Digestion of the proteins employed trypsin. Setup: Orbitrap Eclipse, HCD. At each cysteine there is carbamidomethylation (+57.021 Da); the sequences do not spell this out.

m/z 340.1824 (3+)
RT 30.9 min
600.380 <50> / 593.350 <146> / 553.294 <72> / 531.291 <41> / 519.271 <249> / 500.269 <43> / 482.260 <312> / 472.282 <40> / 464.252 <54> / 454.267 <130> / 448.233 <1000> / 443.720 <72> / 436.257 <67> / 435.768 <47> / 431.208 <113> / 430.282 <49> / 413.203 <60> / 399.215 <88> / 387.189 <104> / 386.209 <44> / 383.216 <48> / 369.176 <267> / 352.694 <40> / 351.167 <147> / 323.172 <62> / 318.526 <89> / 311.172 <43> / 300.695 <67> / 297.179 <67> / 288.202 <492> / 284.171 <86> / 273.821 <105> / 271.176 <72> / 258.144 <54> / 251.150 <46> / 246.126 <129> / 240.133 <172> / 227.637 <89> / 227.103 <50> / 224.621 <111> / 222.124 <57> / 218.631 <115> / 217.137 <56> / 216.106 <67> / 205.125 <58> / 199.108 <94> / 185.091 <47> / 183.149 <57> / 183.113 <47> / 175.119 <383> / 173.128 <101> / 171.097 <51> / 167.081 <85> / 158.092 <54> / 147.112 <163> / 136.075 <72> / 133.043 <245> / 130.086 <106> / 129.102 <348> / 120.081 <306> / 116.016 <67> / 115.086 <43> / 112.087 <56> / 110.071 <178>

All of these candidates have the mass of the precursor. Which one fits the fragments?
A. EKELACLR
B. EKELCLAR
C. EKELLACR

EKELACLR (A). Matched b and y fragment ions: 8 for A, 5 for B and 5 for C.

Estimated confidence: confident, 99%
Fragment matches: 112.087 immonium R-NH3 | 133.043 immonium C(cam) | 158.092 y1-NH3 | 175.119 y1 | 185.091 b3-H2O++ | 216.106 y3-NH3++ | 224.621 y3++ | 240.133 b2-H2O | 258.144 b2 | 271.176 y2-NH3 | 288.202 y2 | 369.176 b3-H2O | 387.189 b3 | 431.208 y3-NH3 | 448.233 y3 | 482.260 b4-H2O | 500.269 b4 | 519.271 y4 | 553.294 b5-H2O